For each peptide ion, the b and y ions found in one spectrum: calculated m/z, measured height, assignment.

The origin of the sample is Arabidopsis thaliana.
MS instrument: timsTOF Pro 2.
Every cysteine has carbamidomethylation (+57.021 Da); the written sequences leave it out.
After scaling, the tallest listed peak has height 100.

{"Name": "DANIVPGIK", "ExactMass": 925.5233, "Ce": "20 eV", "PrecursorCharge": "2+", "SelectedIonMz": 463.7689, "ms2": {"414.198": [68, "b4"],"414.271": [87, "y4"],"513.267": [86, "b5"],"513.340": [50, "y5"],"626.424": [94, "y6"],"740.466": [100, "y7"]}}

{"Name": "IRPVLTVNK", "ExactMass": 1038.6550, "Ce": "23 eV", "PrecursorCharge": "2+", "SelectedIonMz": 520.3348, "ms2": {"360.224": [56, "y3"],"461.272": [53, "y4"],"466.314": [56, "b4"],"574.356": [36, "y5"],"579.398": [100, "b5"],"680.445": [58, "b6"],"770.477": [28, "y7"],"779.514": [47, "b7"],"893.557": [51, "b8"]}}

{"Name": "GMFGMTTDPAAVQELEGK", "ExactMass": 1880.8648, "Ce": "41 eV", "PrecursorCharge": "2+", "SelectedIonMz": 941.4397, "ms2": {"393.159": [46, "b4"],"524.200": [72, "b5"],"575.304": [11, "y5"],"625.247": [41, "b6"],"703.362": [20, "y6"],"726.295": [100, "b7"],"802.430": [38, "y7"],"873.468": [45, "y8"],"938.375": [56, "b9"],"1009.412": [5, "b10"],"1041.557": [50, "y10"],"1080.449": [40, "b11"],"1156.584": [57, "y11"],"1257.632": [32, "y12"],"1358.680": [39, "y13"],"1489.720": [25, "y14"]}}

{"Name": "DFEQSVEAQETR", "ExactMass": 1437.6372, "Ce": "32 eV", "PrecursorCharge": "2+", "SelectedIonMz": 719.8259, "ms2": {"263.103": [89, "b2"],"520.204": [64, "b4"],"533.268": [100, "y4"],"604.305": [44, "y5"],"607.236": [61, "b5"],"706.304": [41, "b6"],"733.348": [80, "y6"],"832.416": [71, "y7"],"919.448": [62, "y8"],"1047.506": [65, "y9"]}}

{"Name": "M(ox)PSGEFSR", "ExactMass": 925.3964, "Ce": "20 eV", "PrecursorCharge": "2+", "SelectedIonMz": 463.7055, "ms2": {"245.095": [67, "b2"],"262.151": [81, "y2"],"409.219": [79, "y3"],"538.262": [57, "y4"],"595.283": [61, "y5"],"682.315": [60, "y6"],"779.368": [100, "y7"]}}

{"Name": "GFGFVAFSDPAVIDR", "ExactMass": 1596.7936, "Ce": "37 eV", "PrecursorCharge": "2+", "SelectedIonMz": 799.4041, "ms2": {"262.119": [22, "b3"],"403.230": [62, "y3"],"409.187": [18, "b4"],"502.298": [15, "y4"],"579.293": [61, "b6"],"670.388": [100, "y6"],"726.361": [72, "b7"],"785.415": [83, "y7"],"813.393": [22, "b8"],"872.447": [88, "y8"],"928.420": [68, "b9"],"1019.516": [39, "y9"],"1090.553": [66, "y10"],"1189.621": [59, "y11"]}}

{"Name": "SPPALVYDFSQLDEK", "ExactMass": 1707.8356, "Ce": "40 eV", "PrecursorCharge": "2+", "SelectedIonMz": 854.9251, "ms2": {"353.182": [44, "b4"],"466.266": [85, "b5"],"504.266": [72, "y4"],"565.334": [57, "b6"],"632.325": [70, "y5"],"719.357": [35, "y6"],"728.398": [78, "b7"],"843.425": [35, "b8"],"866.425": [65, "y7"],"981.452": [57, "y8"],"990.493": [71, "b9"],"1144.516": [100, "y9"],"1243.584": [42, "y10"],"1356.668": [42, "y11"],"1524.758": [57, "y13"]}}

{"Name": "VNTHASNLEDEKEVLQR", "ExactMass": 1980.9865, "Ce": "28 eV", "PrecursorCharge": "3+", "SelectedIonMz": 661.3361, "ms2": {"451.259": [95, "y7++"],"452.225": [30, "b4"],"523.262": [6, "b5"],"644.373": [35, "y5"],"734.339": [100, "b13++"],"765.892": [48, "y13++"],"834.421": [70, "y14++"],"884.945": [76, "y15++"],"1016.537": [58, "y8"],"1081.491": [21, "b10"]}}